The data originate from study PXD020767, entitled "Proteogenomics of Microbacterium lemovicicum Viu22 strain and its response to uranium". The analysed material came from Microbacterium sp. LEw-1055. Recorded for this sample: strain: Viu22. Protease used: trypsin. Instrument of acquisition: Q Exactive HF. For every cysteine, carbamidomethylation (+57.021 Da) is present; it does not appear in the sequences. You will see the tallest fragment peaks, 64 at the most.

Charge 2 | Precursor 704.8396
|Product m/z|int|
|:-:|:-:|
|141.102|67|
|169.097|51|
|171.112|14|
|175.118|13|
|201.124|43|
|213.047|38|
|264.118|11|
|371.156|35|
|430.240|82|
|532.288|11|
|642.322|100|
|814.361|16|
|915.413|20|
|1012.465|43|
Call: DIPAPTGDPDAPSR (probable, 90%)
Chemical formula: C59H93N17O23
Matched intensity: 86%
Cleavages seen: 6 of 13
Neutral mass: 1407.665 Da
Residues whose order the peaks leave open: D1-A4, G7-D8, P9-D10, A11-S13
Ions assigned:
- 141.102: internal PA-CO
- 169.097: internal PA
- 175.118: y1
- 201.124: a2
- 371.156: internal PTGD
- 430.240: y4
- 642.322: y6
- 814.361: y8
- 915.413: y9
- 1012.465: y10